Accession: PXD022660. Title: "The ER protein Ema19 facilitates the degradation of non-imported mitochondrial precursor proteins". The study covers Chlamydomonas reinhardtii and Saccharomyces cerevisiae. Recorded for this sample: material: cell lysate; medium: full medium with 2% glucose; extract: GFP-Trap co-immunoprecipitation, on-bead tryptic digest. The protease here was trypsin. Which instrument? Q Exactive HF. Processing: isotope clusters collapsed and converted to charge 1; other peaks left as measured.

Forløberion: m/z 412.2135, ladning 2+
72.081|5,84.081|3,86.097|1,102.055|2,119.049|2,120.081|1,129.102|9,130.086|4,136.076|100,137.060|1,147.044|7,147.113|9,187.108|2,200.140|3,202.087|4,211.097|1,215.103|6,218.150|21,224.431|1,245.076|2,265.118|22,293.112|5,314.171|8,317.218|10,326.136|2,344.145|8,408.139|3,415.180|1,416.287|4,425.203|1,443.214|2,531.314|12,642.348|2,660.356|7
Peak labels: y1 +K = 147.113, y2 +A = 218.150, y3 +V = 317.218, y4 +V = 416.287, y5 +D = 531.314, y6 +E = 660.356, b2 +YE = 293.112, b3 +D = 408.139, y1-H2O = 129.102, y1-NH3 = 130.086, y2-H2O = 200.140, y6-H2O = 642.348, a2 = 265.118, int(DV-CO) = 187.108, int(DV) = 215.103, int(ED) = 245.076, int(DVV) = 314.171, int(EDV-H2O) = 326.136, int(EDV) = 344.145, int(EDVV) = 443.214, Imm-V = 72.081, Imm-K-NH3 = 84.081, Imm-E = 102.055, Imm-Y = 136.076
Sequences that fit: {"YEDVVAK": "99%"}
Chemical formula: C37H58N8O13
Precursor error: +0.1 ppm
Share of listed intensity explained: 92%
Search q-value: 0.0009
Measured neutral mass: 822.412 Da
Residues the ladder does not order: none